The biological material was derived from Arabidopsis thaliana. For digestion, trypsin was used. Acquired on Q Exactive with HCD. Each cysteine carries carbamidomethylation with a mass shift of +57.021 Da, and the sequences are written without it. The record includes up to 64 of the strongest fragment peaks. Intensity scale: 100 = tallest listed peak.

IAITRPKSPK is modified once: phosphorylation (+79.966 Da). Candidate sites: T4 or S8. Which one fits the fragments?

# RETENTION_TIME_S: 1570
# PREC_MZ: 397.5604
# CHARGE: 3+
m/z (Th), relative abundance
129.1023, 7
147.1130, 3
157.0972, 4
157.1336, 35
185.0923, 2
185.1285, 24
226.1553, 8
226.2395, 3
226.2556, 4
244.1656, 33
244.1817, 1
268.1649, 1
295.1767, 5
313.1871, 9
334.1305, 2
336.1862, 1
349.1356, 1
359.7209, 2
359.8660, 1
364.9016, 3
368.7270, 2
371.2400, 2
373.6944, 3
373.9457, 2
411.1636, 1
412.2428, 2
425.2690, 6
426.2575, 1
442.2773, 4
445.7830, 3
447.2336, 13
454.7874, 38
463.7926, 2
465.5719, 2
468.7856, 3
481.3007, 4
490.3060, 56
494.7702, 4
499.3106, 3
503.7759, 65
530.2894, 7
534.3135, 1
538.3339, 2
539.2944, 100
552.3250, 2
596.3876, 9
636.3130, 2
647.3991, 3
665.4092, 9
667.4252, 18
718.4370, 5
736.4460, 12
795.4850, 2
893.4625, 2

Putting the modification on S8 matches y3 at 411.1636 and y5 at 636.3130; putting it on T4 does not. The position is S8, as in IAITRPKS[Phospho]PK.

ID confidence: confident, 99%
Labelled peaks:
147.1130 → y1
244.1656 → y2
411.1636 → y3
636.3130 → y5
893.4625 → y7
447.2336 → y7++
503.7759 → y8++
336.1862 → y8+++
539.2944 → y9++
359.8660 → y9+++
185.1285 → b2
129.1023 → y1-H2O
226.1553 → y2-H2O
313.1871 → y3-H3PO4
157.0972 → y3-H3PO4++
795.4850 → y7-H3PO4
454.7874 → y8-H3PO4++
494.7702 → y8-H2O++
490.3060 → y9-H3PO4++
530.2894 → y9-H2O++
538.3339 → b5-NH3
425.2690 → b8-H3PO4++
157.1336 → a2
364.9016 → prec-H3PO4+++
371.2400 → int ITR
442.2773 → int AITR